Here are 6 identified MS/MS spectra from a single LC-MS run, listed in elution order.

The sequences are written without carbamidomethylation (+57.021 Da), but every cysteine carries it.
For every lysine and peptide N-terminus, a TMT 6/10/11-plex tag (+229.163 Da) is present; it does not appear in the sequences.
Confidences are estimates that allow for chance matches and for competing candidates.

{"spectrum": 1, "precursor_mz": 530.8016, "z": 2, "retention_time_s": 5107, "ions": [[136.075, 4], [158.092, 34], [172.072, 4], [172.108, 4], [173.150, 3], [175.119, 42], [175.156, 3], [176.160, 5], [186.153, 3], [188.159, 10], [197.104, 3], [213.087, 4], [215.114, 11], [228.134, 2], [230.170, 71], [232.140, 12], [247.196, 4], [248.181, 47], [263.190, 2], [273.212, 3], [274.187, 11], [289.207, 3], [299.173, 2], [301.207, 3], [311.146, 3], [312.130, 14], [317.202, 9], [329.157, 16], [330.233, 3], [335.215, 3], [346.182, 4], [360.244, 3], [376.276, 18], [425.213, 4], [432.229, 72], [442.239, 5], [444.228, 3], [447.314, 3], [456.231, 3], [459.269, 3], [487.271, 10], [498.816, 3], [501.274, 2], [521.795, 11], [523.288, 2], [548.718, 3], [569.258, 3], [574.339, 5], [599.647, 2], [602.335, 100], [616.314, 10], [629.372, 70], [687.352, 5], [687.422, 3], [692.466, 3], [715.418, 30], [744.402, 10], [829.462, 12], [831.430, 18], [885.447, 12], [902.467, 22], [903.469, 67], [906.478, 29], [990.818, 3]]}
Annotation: y1 +R 175.119; y2 +G 232.140; y3 +N 346.182; y4 +L 459.269; y6 +VA 629.372; y7 +D 744.402; b1 +S 317.202; b2 +D 432.229; b4 +VA 602.335; b5 +L 715.418; b6 +N 829.462; y1-NH3 158.092; y2-NH3 215.114; y3-NH3 329.157; y4-NH3 442.239; a1 289.207; a4 574.339; a5 687.422; prec-H2O^2 521.795; internal NG 172.072; internal LN 228.134; internal ALN 299.173; tag ion 230.170
Leading candidate: SDVALNGR, 99%
Error: +1.0 ppm; Protein's organism: Homo sapiens

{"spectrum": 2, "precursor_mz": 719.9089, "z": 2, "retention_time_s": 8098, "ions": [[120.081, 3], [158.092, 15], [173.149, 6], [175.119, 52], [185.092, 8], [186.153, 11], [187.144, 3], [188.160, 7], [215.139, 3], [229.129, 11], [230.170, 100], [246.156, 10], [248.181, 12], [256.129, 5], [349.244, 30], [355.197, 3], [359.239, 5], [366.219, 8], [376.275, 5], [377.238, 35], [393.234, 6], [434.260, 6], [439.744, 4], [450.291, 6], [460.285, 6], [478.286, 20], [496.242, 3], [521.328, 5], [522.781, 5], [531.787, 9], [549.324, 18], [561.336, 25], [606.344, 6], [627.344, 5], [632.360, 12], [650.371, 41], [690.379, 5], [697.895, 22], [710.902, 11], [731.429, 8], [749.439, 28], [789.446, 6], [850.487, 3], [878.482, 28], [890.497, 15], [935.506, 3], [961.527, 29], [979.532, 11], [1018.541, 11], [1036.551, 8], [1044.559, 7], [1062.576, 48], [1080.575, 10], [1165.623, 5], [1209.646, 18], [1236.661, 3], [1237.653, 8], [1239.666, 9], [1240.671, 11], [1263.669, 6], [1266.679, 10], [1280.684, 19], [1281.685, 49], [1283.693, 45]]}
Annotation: y1 +R 175.119; y2 +A 246.156; y3 +I 359.239; y4 +T 460.285; y5 +T 561.336; y6 +E 690.379; y7 +V 789.446; y8 +T 890.497; y9 +A 961.527; y10 +T 1062.576; b1 +F 377.238; b2 +T 478.286; b3 +A 549.324; b4 +T 650.371; b5 +V 749.439; b6 +E 878.482; b7 +T 979.532; b8 +T 1080.575; y1-NH3 158.092; y2-NH3 229.129; y10-H2O 1044.559; b4-H2O 632.360; b5-H2O 731.429; a1 349.244; a2 450.291; a3 521.328; a6 850.487; prec-H2O^2 710.902; internal TI-CO 187.144; internal TI 215.139; F immonium 120.081; tag ion 230.170
Leading candidate: FTATVETTIAR, 99%
Error: +0.1 ppm; Protein's organism: Homo sapiens

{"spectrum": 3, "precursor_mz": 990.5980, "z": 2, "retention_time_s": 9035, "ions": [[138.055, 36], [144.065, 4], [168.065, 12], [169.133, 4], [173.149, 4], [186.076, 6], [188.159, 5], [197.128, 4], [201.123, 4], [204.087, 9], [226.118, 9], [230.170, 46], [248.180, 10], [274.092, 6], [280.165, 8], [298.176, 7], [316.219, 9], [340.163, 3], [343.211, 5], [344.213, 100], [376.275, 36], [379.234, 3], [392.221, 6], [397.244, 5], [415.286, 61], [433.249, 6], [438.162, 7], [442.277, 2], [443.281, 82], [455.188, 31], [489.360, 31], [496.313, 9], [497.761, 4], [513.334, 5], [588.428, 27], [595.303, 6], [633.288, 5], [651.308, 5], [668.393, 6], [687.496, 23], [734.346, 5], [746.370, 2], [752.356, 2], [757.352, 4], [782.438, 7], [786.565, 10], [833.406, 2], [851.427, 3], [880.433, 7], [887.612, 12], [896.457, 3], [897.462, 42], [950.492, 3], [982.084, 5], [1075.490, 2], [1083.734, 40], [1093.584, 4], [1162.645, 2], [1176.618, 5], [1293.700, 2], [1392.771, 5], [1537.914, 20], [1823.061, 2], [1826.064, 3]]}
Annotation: y1 +K 376.275; y2 +L 489.360; y3 +V 588.428; y4 +V 687.496; y5 +V 786.565; y6 +T 887.612; y8 +PV 1083.734; y12 1537.914; b1 +N 344.213; b2 +V 443.281; b4 +PQ 668.393; b5 +N 782.438; b6 +D 897.462; b8 +PV 1093.584; b10 +TV 1293.700; b11 +V 1392.771; b6-NH3 880.433; b9-H2O 1176.618; a1 316.219; a2 415.286; prec-NH3^2 982.084; internal VP-CO 169.133; internal VP 197.128; internal VT 201.123; internal PQ 226.118; internal PVT-H2O 280.165; internal PVT 298.176; internal PQN 340.163; internal PVTV 397.244; internal PQND 455.188; internal PVTVV 496.313; internal PQNDPV 651.308; tag ion 230.170
Leading candidate: NVPQNDPVTVVVLK, 99%
Error: -0.3 ppm; Protein's organism: Homo sapiens

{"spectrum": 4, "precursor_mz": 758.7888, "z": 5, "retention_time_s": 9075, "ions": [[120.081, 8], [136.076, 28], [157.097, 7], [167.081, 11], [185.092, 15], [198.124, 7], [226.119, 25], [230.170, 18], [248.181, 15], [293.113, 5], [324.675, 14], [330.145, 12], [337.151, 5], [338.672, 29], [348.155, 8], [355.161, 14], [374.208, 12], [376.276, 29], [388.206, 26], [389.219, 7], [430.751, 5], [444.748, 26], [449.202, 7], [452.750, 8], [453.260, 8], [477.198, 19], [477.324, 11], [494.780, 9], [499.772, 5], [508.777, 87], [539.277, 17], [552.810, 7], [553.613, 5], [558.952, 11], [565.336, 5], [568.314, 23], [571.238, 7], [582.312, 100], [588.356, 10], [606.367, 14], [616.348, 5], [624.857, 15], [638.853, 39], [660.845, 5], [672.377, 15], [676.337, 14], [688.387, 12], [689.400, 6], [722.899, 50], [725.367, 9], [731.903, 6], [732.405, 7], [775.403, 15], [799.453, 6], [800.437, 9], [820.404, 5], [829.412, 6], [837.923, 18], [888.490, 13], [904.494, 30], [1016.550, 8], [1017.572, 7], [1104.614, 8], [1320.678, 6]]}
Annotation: y1 +K 376.276; y2 +T 477.324; y3 +E 606.367; b3 +GHD 539.277; b4 +H 676.337; b4^2 338.672; b4^3 226.119; b5 +V 775.403; b5^2 388.206; b6 +L 888.490; b6^2 444.748; b7 +Q 1016.550; b7^2 508.777; b8^2 +F 582.312; b9^2 +L 638.853; b10^2 +V 688.387; b11^2 +S 731.903; y3-H2O 588.356; y4-CH4SO 689.400; y6-CH4SO 904.494; y7-CH4SO 1017.572; y8-CH4SO 1104.614; y10-CH4SO 1320.678; b7-H2O^2 499.772; b11-H2O^2 722.899; internal PS-CO 157.097; internal PS-H2O 167.081; internal PS 185.092; internal YE 293.113; internal PSY-H2O 330.145; internal EPQ-H2O 337.151; internal PSY 348.155; internal EPQ 355.161; internal LQF 389.219; internal PSYE 477.198; internal PQETD 571.238; F immonium 120.081; Y immonium 136.076; tag ion 230.170; b11^2 isotope 732.405
Leading candidate: GHDHVLQFLVSIPSYEPQETDSLSQM(+15.99)ETK, 90%
Error: +2.7 ppm; Protein's organism: Homo sapiens

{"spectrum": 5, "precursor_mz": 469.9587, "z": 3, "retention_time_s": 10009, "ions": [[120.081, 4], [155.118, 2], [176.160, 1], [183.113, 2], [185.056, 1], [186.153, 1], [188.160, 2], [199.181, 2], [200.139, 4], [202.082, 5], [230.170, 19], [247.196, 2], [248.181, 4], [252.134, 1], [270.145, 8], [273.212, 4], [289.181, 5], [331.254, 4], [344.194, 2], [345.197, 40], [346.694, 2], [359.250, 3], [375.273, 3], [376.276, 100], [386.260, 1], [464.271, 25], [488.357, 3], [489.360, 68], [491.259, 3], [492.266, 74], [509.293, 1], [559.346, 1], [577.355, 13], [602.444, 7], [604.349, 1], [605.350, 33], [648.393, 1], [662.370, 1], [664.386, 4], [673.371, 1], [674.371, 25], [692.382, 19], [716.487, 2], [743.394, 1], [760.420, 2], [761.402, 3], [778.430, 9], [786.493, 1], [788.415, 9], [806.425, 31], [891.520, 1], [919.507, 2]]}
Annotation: y1 +K 376.276; y2 +L 489.360; y3 +L 602.444; y4 +N 716.487; b1 +D 345.197; b2 +F 492.266; b3 +I 605.350; b4 +S 692.382; b5 +N 806.425; b6 +L 919.507; y1-NH3 359.250; y5-NH3 786.493; b4-H2O 674.371; b5-H2O 788.415; a2 464.271; a3 577.355; a4 664.386; a5 778.430; a6 891.520; internal SN 202.082; F immonium 120.081; tag ion 230.170
Leading candidate: DFISNLLK, 99%
Error: +0.3 ppm; Protein's organism: Homo sapiens

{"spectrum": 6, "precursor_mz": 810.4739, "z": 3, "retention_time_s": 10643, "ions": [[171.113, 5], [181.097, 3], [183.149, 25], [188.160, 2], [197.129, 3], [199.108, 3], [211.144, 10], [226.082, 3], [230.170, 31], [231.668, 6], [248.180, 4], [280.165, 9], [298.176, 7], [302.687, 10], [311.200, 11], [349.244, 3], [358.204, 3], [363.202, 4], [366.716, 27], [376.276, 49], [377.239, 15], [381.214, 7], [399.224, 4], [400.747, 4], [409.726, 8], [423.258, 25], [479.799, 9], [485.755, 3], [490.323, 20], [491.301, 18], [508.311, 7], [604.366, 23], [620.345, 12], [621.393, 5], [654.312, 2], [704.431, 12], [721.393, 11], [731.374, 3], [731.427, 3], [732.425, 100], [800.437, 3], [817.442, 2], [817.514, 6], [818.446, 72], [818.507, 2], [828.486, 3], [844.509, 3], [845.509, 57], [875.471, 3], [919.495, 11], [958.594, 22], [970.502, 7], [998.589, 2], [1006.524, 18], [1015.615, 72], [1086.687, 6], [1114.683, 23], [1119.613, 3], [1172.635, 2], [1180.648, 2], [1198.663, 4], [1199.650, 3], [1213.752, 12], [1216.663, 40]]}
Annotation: y1 +K 376.276; y2 +D 491.301; y3 +E 620.345; y4 +T 721.393; y5 +P 818.446; y5^2 409.726; y6 +T 919.495; y7 +S 1006.524; y8 +L 1119.613; y9 +P 1216.663; b1 +F 377.239; b2 +I 490.323; b3 +N 604.366; b4 +Q 732.425; b5 +L 845.509; b6 +L 958.594; b7 +G 1015.615; b8 +V 1114.683; b9 +V 1213.752; y5-H2O 800.437; y9-H2O 1198.663; b5-NH3 828.486; b7-NH3 998.589; a1 349.244; a4 704.431; a5 817.514; a8 1086.687; internal LG 171.113; internal TP-H2O 181.097; internal PL-CO 183.149; internal VP 197.129; internal TP 199.108; internal PL 211.144; internal PLS-H2O 280.165; internal PLS 298.176; internal PLST 399.224; tag ion 230.170
Leading candidate: FINQLLGVVPLSTPTEDK, 99%
Error: +0.6 ppm; Protein's organism: Homo sapiens

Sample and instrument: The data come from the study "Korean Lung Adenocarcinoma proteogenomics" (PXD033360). The sample comes from Homo sapiens. Sample details: material: lung tissue; clinical group: never-smoker lung adenocarcinoma without EGFR or ALK alteration; extract: tryptic peptides, high-pH reversed-phase fraction, global proteome; fraction: 2. The peptides result from digestion with trypsin. MS2 spectra: HCD, acquired on Q Exactive.